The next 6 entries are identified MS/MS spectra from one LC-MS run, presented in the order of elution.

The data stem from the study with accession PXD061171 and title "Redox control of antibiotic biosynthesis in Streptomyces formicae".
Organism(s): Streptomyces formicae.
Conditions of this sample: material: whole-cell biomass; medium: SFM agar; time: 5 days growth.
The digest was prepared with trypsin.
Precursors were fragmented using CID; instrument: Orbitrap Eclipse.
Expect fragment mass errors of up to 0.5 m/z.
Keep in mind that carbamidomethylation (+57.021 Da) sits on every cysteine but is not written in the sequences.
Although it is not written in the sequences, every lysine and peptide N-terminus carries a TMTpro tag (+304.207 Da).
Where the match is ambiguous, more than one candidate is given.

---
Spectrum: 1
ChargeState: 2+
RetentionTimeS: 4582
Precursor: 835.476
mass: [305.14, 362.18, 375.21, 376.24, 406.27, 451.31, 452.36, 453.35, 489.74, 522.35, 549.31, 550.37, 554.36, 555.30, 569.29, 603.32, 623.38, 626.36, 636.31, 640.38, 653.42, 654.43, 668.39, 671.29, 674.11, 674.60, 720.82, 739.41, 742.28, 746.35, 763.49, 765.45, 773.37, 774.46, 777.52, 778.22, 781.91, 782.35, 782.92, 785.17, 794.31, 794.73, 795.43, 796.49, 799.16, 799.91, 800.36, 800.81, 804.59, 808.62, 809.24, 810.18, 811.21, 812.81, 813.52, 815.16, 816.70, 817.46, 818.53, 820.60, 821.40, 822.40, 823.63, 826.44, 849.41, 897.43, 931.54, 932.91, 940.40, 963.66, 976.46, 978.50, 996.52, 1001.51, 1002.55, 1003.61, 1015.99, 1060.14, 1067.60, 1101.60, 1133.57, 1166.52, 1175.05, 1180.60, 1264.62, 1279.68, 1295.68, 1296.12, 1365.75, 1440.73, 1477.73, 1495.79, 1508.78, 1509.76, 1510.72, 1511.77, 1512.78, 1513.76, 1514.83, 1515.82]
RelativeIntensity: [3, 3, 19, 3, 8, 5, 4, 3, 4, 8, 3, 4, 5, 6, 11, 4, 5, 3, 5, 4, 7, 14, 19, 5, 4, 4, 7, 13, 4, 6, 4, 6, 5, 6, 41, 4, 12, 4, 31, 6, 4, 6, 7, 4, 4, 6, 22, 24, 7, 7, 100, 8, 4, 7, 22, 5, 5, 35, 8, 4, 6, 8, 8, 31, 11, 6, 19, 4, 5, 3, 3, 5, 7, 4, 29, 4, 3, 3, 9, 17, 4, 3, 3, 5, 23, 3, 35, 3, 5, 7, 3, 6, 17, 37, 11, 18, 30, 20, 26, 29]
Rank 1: TYVAGTVALDSLR
Match confidence: near certain, 99%
Next best: none
Bonds covered: 10 of 12; Source protein: Cytidine deaminase (KY5_2649c, A0A291Q856); Location: 40-52
Fragment assignments:
| m/z | ion |
|---|---|
| 375.21 | y3 |
| 376.24 | y3 isotope |
| 406.27 | b1 |
| 569.29 | b2 |
| 603.32 | y5 |
| 640.38 | a3 |
| 668.39 | b3 |
| 739.41 | b4 |
| 773.37 | y7 |
| 826.44 | prec-H2O++ |
| 897.43 | b6 |
| 931.54 | y9 |
| 978.50 | b7-H2O |
| 996.52 | b7 |
| 1002.55 | y10 |
| 1003.61 | y10 isotope |
| 1067.60 | b8 |
| 1101.60 | y11 |
| 1180.60 | b9 |
| 1264.62 | y12 |
| 1295.68 | b10 |
| 1477.73 | b12-H2O |
| 1495.79 | b12 |

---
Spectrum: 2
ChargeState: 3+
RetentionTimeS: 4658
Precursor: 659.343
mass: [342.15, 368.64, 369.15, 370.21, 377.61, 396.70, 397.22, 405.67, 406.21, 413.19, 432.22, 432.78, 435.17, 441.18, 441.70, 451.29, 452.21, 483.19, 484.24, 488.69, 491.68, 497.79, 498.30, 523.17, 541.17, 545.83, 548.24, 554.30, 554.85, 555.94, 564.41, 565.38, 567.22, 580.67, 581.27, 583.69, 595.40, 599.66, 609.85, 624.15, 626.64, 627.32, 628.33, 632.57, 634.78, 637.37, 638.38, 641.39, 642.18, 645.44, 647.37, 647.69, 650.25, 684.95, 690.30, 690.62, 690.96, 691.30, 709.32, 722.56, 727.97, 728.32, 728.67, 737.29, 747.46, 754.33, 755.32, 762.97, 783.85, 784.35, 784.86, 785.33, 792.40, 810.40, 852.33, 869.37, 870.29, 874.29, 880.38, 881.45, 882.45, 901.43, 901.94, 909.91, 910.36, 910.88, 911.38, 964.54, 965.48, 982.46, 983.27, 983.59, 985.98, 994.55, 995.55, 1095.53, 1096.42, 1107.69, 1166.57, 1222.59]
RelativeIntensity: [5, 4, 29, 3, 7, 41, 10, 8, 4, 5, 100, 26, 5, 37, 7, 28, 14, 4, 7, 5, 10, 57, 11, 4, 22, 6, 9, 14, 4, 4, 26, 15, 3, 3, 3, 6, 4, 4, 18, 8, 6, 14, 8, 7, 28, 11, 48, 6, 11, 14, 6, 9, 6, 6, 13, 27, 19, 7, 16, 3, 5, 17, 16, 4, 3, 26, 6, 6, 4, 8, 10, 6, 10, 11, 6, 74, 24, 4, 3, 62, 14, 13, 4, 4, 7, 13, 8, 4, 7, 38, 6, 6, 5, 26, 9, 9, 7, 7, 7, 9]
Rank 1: FGEATALLDVNGDGHR
Match confidence: near certain, 99%
Next best: none
Bonds covered: 12 of 15; Source protein: Putative integrin-like protein (KY5_0217c, A0A291Q161); Location: 441-456
Fragment assignments:
| m/z | ion |
|---|---|
| 369.15 | y3 |
| 370.21 | y3 isotope |
| 435.17 | y8++ |
| 484.24 | y4 |
| 491.68 | y9++ |
| 497.79 | b7++ |
| 523.17 | y5-H2O |
| 541.17 | y5 |
| 548.24 | y10++ |
| 554.30 | b8++ |
| 634.78 | y12++ |
| 638.38 | b3 |
| 709.32 | b4 |
| 737.29 | y7-NH3 |
| 754.33 | y7 |
| 755.32 | y7 isotope |
| 762.97 | y15++ |
| 792.40 | b5-H2O |
| 810.40 | b5 |
| 869.37 | y8 |
| 870.29 | y8 isotope |
| 881.45 | b6 |
| 882.45 | b6 isotope |
| 901.43 | b15++ |
| 982.46 | y9 |
| 983.27 | y9 isotope |
| 994.55 | b7 |
| 995.55 | b7 isotope |
| 1095.53 | y10 |
| 1096.42 | y10 isotope |
| 1107.69 | b8 |
| 1166.57 | y11 |
| 1222.59 | b9 |

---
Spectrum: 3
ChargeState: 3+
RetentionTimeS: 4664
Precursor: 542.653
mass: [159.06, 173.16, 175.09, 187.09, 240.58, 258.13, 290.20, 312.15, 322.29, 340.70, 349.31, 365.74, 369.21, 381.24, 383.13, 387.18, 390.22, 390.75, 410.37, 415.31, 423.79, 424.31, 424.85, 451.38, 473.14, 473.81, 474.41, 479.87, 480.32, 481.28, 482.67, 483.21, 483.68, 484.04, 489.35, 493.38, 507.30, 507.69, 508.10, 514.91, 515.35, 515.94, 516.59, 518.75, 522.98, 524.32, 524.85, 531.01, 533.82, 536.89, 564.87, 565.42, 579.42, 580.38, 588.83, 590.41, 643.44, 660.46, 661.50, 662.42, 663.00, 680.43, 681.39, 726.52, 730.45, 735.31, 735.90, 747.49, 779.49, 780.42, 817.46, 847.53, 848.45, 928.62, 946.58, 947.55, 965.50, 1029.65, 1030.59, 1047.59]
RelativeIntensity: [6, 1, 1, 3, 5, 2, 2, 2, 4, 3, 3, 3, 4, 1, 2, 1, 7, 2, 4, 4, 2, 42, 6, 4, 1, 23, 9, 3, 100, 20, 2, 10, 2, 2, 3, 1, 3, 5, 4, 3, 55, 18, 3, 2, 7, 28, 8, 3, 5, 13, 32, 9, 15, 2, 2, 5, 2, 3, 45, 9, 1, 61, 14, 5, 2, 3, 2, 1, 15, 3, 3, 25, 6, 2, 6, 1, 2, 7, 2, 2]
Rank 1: ALTAWVTVPAHR
Match confidence: near certain, 99%
Next best: none
Bonds covered: 8 of 11
Fragment assignments:
| m/z | ion |
|---|---|
| 159.06 | immonium W |
| 290.20 | y5++ |
| 340.70 | y6++ |
| 390.22 | y7++ |
| 424.31 | b5++ |
| 473.81 | b6++ |
| 480.32 | y4 |
| 481.28 | y4 isotope |
| 483.21 | y8++ |
| 489.35 | b2 |
| 515.35 | b7-H2O++ |
| 518.75 | y9++ |
| 524.32 | b7++ |
| 536.89 | prec-H2O+++ |
| 564.87 | b8-H2O++ |
| 579.42 | y5 |
| 580.38 | y5 isotope |
| 590.41 | b3 |
| 661.50 | b4 |
| 662.42 | b4 isotope |
| 680.43 | y6 |
| 681.39 | y6 isotope |
| 726.52 | b11++ |
| 779.49 | y7 |
| 780.42 | y7 isotope |
| 847.53 | b5 |
| 848.45 | b5 isotope |
| 946.58 | b6 |
| 947.55 | b6 isotope |
| 1029.65 | b7-H2O |
| 1030.59 | b7-H2O isotope |

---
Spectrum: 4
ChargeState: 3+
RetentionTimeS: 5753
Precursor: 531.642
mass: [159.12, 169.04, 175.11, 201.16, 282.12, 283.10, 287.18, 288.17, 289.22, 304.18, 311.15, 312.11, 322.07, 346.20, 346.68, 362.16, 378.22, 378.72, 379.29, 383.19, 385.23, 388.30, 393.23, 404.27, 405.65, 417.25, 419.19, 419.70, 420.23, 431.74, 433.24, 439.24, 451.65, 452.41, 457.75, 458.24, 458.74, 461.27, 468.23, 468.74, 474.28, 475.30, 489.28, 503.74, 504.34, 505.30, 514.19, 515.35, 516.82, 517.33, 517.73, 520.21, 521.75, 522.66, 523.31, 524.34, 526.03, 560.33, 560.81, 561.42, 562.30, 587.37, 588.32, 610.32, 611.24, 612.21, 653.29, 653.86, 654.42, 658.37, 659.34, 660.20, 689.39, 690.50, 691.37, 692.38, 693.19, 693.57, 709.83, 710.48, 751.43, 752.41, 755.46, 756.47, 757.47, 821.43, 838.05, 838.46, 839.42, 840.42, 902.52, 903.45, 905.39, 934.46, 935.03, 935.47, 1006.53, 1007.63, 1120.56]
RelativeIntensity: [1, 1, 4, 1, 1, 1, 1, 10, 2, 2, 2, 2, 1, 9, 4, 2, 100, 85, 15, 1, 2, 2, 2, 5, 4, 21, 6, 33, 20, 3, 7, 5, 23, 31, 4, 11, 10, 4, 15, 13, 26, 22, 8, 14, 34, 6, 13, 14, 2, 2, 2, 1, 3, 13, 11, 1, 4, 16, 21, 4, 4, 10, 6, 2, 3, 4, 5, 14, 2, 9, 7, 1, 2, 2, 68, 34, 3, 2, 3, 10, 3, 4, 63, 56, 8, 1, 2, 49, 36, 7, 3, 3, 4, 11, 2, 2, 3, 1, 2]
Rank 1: VTGEFPALWLR
Match confidence: near certain, 99%
Next best: none
Bonds covered: 8 of 10; Source protein: Enhanced intracellular survival protein (KY5_3702, A0A291QA97); Location: 291-301
Fragment assignments:
| m/z | ion |
|---|---|
| 175.11 | y1 |
| 288.17 | y2 |
| 346.20 | b4++ |
| 378.22 | y6++ |
| 404.27 | b1 |
| 419.70 | b5++ |
| 451.65 | y7++ |
| 468.23 | b6++ |
| 474.28 | y3 |
| 503.74 | b7++ |
| 560.81 | b8++ |
| 587.37 | y4 |
| 653.86 | b9++ |
| 658.37 | y5 |
| 691.37 | b4 |
| 692.38 | b4 isotope |
| 709.83 | b10++ |
| 755.46 | y6 |
| 838.46 | b5 |
| 902.52 | y7 |
| 1006.53 | b7 |
| 1007.63 | b7 isotope |

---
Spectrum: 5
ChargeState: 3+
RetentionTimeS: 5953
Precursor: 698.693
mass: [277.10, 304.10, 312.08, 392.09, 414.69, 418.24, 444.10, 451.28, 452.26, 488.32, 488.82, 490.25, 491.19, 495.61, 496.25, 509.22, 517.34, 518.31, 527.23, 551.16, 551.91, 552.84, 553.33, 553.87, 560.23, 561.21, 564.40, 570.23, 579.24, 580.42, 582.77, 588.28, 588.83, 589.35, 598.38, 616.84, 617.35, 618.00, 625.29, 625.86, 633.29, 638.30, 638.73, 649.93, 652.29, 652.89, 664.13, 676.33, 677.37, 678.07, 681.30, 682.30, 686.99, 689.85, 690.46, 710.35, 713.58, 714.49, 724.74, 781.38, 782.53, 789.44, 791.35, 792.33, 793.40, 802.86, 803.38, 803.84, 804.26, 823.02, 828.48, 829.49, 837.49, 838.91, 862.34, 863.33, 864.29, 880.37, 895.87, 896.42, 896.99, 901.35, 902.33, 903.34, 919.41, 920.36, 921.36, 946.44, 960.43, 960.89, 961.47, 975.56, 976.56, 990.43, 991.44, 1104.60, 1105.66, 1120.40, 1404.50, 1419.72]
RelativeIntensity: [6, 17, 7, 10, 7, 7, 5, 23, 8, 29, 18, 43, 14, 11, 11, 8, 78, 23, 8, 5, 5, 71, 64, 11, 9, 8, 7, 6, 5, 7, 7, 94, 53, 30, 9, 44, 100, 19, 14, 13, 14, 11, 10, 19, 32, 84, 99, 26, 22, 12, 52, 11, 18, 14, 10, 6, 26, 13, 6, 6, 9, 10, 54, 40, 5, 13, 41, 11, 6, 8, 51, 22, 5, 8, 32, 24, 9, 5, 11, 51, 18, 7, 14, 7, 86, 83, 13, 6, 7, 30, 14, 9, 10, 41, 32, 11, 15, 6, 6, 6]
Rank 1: LVPVDFEAGADWWER
Match confidence: near certain, 99%
Next best: none
Bonds covered: 13 of 14; Source protein: S-adenosyl-L-methionine-dependent methyltransferase (KY5_0224, A0A291Q0X5); Location: 140-154
Fragment assignments:
| m/z | ion |
|---|---|
| 304.10 | y2 |
| 418.24 | b1 |
| 451.28 | y7-H2O++ |
| 490.25 | y3 |
| 491.19 | y3 isotope |
| 495.61 | y8++ |
| 517.34 | b2 |
| 518.31 | b2 isotope |
| 552.84 | b7++ |
| 560.23 | y9++ |
| 579.24 | b8-H2O++ |
| 588.28 | b8++ |
| 616.84 | b9++ |
| 652.29 | b10++ |
| 676.33 | y4 |
| 713.58 | b4 |
| 714.49 | b4 isotope |
| 789.44 | y13++ |
| 791.35 | y5 |
| 803.38 | b12++ |
| 828.48 | b5 |
| 829.49 | b5 isotope |
| 838.91 | y14++ |
| 862.34 | y6 |
| 896.42 | b13++ |
| 901.35 | y7-H2O |
| 902.33 | y7-NH3 |
| 903.34 | y7-NH3 isotope |
| 919.41 | y7 |
| 960.89 | b14++ |
| 975.56 | b6 |
| 990.43 | y8 |
| 991.44 | y8 isotope |
| 1104.60 | b7 |

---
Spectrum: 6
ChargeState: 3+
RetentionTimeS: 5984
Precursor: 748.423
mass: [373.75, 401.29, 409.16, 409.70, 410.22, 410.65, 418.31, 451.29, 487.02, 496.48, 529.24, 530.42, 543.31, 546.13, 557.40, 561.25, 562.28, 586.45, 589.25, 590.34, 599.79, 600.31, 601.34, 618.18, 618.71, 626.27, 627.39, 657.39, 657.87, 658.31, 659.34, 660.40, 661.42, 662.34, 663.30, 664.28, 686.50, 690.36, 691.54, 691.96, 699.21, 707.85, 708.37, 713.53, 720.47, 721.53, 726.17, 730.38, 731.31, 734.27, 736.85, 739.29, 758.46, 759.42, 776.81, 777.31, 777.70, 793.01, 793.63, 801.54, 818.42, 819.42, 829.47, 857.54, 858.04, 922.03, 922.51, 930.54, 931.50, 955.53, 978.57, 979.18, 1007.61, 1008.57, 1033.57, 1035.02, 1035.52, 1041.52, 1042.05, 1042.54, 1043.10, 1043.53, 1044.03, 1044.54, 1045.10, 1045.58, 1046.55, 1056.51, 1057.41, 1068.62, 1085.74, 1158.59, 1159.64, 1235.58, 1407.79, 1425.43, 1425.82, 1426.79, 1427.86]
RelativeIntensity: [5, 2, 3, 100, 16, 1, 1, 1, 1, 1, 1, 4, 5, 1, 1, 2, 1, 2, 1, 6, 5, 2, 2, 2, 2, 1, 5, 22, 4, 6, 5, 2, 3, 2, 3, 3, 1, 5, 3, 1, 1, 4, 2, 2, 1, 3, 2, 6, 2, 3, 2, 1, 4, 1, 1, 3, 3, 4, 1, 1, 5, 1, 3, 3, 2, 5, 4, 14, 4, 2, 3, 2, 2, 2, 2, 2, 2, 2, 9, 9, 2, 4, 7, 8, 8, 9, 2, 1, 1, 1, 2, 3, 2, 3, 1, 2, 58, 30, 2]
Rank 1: LREDPGLIDTAVEEILR
Match confidence: near certain, 99%
Next best: none
Bonds covered: 10 of 16; Source protein: Putative cytochrome P450 hydroxylase (KY5_0292c, A0A291Q0P5); Location: 281-297
Fragment assignments:
| m/z | ion |
|---|---|
| 401.29 | y3 |
| 409.70 | b4++ |
| 530.42 | y4 |
| 543.31 | b7++ |
| 599.79 | b8++ |
| 657.39 | b9++ |
| 707.85 | b10++ |
| 713.53 | y13++ |
| 758.46 | y6 |
| 759.42 | y6 isotope |
| 793.01 | b12++ |
| 818.42 | b4 |
| 819.42 | b4 isotope |
| 829.47 | y7 |
| 857.54 | b13++ |
| 922.03 | b14++ |
| 930.54 | y8 |
| 931.50 | y8 isotope |
| 978.57 | b15++ |
| 1045.58 | y9 |
| 1046.55 | y9 isotope |
| 1158.59 | y10 |
| 1159.64 | y10 isotope |
| 1425.82 | y13 |
| 1426.79 | y13 isotope |